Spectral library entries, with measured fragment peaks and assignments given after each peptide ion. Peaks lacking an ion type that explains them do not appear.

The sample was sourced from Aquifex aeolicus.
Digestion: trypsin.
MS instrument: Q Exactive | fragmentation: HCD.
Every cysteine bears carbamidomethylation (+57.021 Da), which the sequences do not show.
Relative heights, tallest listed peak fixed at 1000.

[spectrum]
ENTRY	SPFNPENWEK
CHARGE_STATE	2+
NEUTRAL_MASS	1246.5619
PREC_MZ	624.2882
mz,Height,assignment
802.372,1000,y6+
916.415,411,y7+
157.097,388,a2+
185.092,322,b2+
1063.483,303,y8+
332.160,186,b3+
576.278,156,y4+
314.149,151,b3-H2O+
446.203,144,b4+
217.133,143,internal-PF-CO
359.171,126,internal-PFN
245.128,113,internal-PF
580.773,109,y9++
462.234,91,y3+
341.146,91,internal-NPE
656.269,85,internal-PENWE
262.118,80,internal-FN
401.690,68,y6++
159.092,64,imm(W)
429.177,61,b4-NH3+
899.392,60,y7-NH3+
258.145,59,y2-H2O+
705.319,57,y5+
527.224,56,internal-PENW
276.155,56,y2+
785.350,48,y6-NH3+
615.774,47,precursor-NH3++
418.209,35,a4+
784.358,34,y6-H2O+
430.175,30,internal-ENW
955.386,29,b8-NH3+
227.102,27,internal-PE
786.344,25,b7+
234.123,25,internal-FN-CO
1046.462,23,y8-NH3+
301.128,22,internal-NW
769.316,21,b7-NH3+
Confidence in the match: confident

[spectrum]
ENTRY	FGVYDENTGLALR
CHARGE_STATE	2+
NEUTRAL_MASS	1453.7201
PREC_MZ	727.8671
mz,Height,assignment
1151.569,1000,y10+
988.504,879,y9+
205.097,571,b2+
873.477,445,y8+
304.165,348,b3+
744.434,317,y7+
529.346,237,y5+
175.119,201,y1+
630.392,167,y6+
359.239,148,y3+
1307.655,131,y12+
279.097,104,internal-YD
1250.629,102,y11+
288.202,82,y2+
1134.547,75,y10-NH3+
177.102,64,a2+
855.471,64,y8-H2O+
Confidence in the match: confident

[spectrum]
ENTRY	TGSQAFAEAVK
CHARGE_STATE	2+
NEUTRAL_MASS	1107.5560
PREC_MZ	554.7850
mz,Height,assignment
735.403,1000,y7+
664.366,582,y6+
159.076,437,b2+
517.300,419,y5+
950.495,244,y9+
246.181,233,y2+
863.467,206,y8+
419.194,169,internal-AFAE
446.262,165,y4+
846.436,153,y8-NH3+
317.218,137,y3+
427.194,124,b5-H2O+
1007.513,114,y10+
228.098,112,b3-H2O+
467.237,101,y9-NH3++
269.124,86,internal-SQA-H2O
287.136,75,internal-SQA
Confidence in the match: confident

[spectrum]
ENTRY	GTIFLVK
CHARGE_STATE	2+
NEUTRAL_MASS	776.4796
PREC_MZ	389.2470
mz,Height,assignment
506.333,1000,y4+
261.159,716,internal-IF
619.417,576,y5+
246.181,553,y2+
233.164,323,internal-IF-CO
374.244,317,internal-IFL
359.265,316,y3+
159.076,248,b2+
187.144,205,internal-TI-CO
254.150,186,b3-H2O+
380.243,101,precursor-H2O++
360.228,81,internal-FLV
401.218,70,b4-H2O+
514.303,69,b5-H2O+
228.171,66,y2-H2O+
185.165,61,internal-LV-CO
213.159,43,internal-LV
473.314,41,internal-IFLV
215.139,40,internal-TI
310.212,38,y5++
197.128,37,internal-TI-H2O
272.161,34,b3+
244.164,11,a3+
Confidence in the match: fairly confident

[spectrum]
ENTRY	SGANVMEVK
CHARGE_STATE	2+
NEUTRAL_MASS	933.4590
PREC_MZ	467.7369
mz,Height,assignment
506.265,1000,y4+
719.375,858,y6+
605.335,521,y5+
246.181,482,y2+
790.411,437,y7+
216.098,409,b3+
375.223,309,y3+
357.213,293,y3-H2O+
186.124,239,internal-NV-CO
261.090,230,internal-ME
360.159,217,internal-VME
847.437,214,y8+
702.347,198,y6-NH3+
186.087,178,internal-AN
474.202,173,internal-NVME
313.114,136,b4-NH3+
214.118,133,internal-NV
243.109,118,internal-GAN
429.210,113,b5+
330.140,111,b4+
412.179,81,b5-NH3+
345.157,79,internal-NVM
228.171,73,y2-H2O+
Confidence in the match: confident